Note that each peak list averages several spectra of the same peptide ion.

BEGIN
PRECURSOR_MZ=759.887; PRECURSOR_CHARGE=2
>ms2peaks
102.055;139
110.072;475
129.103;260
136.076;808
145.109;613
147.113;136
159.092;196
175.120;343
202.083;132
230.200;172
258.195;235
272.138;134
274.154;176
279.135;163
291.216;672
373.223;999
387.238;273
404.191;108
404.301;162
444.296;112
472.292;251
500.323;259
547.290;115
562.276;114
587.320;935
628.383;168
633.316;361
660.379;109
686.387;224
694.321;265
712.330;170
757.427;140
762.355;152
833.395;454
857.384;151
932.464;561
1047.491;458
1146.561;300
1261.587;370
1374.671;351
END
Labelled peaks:
m/z 175.12: y1 +R
m/z 562.28: y4 +SWN
m/z 633.32: y5 +A
m/z 762.36: y6 +E
m/z 833.40: y7 +A
m/z 932.46: y8 +V
m/z 1047.49: y9 +D
m/z 1146.56: y10 +V
m/z 1261.59: y11 +D
m/z 258.20: b1 +[iTRAQ4plex]-L
m/z 373.22: b2 +D
m/z 472.29: b3 +V
m/z 587.32: b4 +D
m/z 686.39: b5 +V
m/z 757.43: b6 +A
m/z 272.14: y2-NH3
m/z 230.20: a1
m/z 444.30: a3
m/z 102.06: immonium E
m/z 159.09: immonium W
m/z 145.11: intact tag
Rank 1: [iTRAQ4plex]-LDVDVAEASWNR, probability 0.99
Modified residues: an iTRAQ 4-plex tag on the N-terminus; Matched intensity: 59%; Stretches of unproven order: S9-N11

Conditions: Sample organism: Plasmodium falciparum. Ion dissociation was performed by HCD.